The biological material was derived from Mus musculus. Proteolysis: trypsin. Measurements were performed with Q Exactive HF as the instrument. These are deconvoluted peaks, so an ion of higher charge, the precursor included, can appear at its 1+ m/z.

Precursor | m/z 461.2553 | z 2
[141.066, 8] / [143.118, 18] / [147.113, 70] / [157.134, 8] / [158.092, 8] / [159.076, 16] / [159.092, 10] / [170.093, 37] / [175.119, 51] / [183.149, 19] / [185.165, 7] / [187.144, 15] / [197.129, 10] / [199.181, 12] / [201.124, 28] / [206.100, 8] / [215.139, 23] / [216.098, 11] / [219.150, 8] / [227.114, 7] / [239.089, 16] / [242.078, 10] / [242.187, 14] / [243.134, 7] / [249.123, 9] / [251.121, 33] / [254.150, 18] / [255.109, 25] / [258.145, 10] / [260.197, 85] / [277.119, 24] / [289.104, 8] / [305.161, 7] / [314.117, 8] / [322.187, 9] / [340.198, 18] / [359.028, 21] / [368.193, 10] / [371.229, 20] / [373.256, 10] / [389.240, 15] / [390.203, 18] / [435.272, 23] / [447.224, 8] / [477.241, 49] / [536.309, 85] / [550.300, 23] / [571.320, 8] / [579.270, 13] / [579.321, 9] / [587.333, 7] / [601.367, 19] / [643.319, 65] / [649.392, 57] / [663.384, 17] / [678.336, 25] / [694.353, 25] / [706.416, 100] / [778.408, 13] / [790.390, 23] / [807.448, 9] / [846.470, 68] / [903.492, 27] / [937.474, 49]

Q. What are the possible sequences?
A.
1) GGTGLFELK 0.99

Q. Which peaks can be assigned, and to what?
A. [(147.11, "y1"), (216.10, "b3"), (242.19, "y2-H2O"), (255.11, "b4-H2O"), (260.20, "y2"), (368.19, "b5-H2O"), (371.23, "y3-H2O"), (389.24, "y3"), (390.20, "int. LFE"), (447.22, "int. GLFE"), (536.31, "y4"), (649.39, "y5"), (706.42, "y6"), (846.47, "y8-H2O")]

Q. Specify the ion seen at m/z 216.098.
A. m/z 216.098 is assigned as b3, that is, the first 3 residues (GGT), charge 1+.

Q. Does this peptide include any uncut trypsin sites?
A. Missed cleavages: none.